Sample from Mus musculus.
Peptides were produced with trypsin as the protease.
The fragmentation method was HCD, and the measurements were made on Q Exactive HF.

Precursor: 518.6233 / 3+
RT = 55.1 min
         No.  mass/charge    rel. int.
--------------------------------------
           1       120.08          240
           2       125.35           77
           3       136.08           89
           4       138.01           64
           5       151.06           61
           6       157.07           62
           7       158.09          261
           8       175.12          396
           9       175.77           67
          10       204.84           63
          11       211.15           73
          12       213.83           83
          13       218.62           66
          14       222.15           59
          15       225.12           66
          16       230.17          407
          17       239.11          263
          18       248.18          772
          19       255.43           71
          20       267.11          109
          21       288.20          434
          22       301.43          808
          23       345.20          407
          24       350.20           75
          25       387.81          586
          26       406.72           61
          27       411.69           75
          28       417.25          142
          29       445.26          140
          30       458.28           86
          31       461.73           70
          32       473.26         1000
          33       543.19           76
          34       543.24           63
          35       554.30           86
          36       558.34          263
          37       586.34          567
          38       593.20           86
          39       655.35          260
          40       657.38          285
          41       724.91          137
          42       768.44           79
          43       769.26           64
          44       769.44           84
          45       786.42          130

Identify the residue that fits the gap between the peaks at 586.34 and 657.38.
That is a gap of 71.04, so it matches alanine (A) (residue mass 71.04).

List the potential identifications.
(+229.16)-DQIAELTHELR
Assignment confidence: 99%
Runners-up: n/a

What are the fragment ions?
158.09 -> y1-NH3, 175.12 -> y1, 230.17 -> tag ion, 239.11 -> int(TH), 267.11 -> int(HE), 288.20 -> y2, 345.20 -> b1, 417.25 -> y3, 445.26 -> a2, 473.26 -> b2, 554.30 -> y4, 558.34 -> a3, 586.34 -> b3, 655.35 -> y5, 657.38 -> b4, 768.44 -> y6, 786.42 -> b5

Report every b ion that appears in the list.
b1, b2, b3, b4 and b5.